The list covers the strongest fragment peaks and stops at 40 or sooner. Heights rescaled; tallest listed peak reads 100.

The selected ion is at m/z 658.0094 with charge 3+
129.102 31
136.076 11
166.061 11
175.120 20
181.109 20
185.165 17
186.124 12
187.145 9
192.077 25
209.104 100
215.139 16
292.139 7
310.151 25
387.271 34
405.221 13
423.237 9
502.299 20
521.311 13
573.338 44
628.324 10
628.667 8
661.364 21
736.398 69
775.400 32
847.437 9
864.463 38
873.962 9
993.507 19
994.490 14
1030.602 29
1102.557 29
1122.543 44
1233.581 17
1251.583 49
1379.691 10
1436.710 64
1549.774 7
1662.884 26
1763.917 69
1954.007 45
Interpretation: AHTLLGKEEEQYADVLR
Posterior probability: 99%
Mods: none | Elemental formula: C86H138N24O29 | Theoretical neutral mass: 1971.0062 Da | Source protein: Structural maintenance of chromosomes protein (LOC113492451, A0A7E5VBM4) | Organism: Trichoplusia ni | Precursor neutral mass: 1971.006 Da | Order not fixed by the main ion series: A1-H2, V15-L16
Annotation:
209.104,b2
736.398,y6
1763.917,y15
1436.710,y12
1251.583,y10
1122.543,y9
573.338,y5
864.463,y7
387.271,y3
775.400,y13++
1662.884,y14
310.151,b3
175.120,y1
181.109,a2
502.299,y4
993.507,y8
1233.581,y10-H2O
215.139,int(TL)
405.221,b4-H2O
186.124,int(GK)
136.076,Y immonium
1379.691,y11
873.962,y15-NH3++
423.237,b4
847.437,y7-NH3
187.145,int(TL-CO)
292.139,b3-H2O
1549.774,y13

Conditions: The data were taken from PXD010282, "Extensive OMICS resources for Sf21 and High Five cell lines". Species in the dataset: Spodoptera frugiperda and Trichoplusia ni. Digestion was done with trypsin. The peak lists were processed by MaxQuant, which moves fragments of known charge to their 1+ m/z.